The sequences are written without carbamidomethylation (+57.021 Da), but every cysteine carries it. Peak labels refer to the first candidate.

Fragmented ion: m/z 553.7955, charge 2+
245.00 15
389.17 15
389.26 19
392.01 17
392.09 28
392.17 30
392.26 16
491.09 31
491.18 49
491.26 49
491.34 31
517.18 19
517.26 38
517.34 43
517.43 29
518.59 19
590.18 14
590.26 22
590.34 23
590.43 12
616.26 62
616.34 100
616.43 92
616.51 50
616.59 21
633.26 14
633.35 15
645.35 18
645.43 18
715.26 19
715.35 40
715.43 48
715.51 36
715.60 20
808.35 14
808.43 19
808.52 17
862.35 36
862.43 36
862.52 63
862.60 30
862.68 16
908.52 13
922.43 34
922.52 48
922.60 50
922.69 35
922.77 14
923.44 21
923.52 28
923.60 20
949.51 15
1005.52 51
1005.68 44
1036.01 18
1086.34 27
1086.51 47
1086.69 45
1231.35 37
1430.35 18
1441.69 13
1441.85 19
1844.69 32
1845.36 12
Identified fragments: {"389.26": "y3", "517.34": "y4", "616.34": "y5", "715.43": "y6", "862.52": "y7", "245.00": "b2", "392.17": "b3", "491.26": "b4", "590.34": "b5"}
Candidate: DEFVVQTIR
Assignment confidence: 0.99
Modified residues: none
Chemical formula: C49H79N13O16
Calculated monoisotopic mass: 1105.5768 Da
Mass error: -0.3 ppm
Intensity explained: 20%
Bond coverage: 5 of 8
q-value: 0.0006

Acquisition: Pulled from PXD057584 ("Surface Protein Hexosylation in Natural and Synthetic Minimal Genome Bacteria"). Organisms in this study: Mycoplasmoides genitalium G37 and Mycoplasma mycoides subsp. capri str. GM12. The study tests whether the surface protein hexosylation system, which uses hexoses cleaved from exogenous oligosaccharides, is conserved in minimal-genome mycoplasmas, including the synthetic minimal bacterium JCVI-Syn3A. Membrane-enriched proteins were digested and analysed by LC-MS/MS to find hexosylated peptides and sites. Sample details: strain: JCVI-Syn3A; material: membrane-enriched cell fraction; genotype: synthetic minimal genome; medium: SP4 medium with 3 mg/mL maltose; time: stationary phase; extract: trypsin/Lys-C digest, C18 cleanup. enzyme=trypsin. The experiment used LTQ Orbitrap Velos Pro as its mass spectrometer. Fragment masses are of low resolution, good to about 0.5 m/z.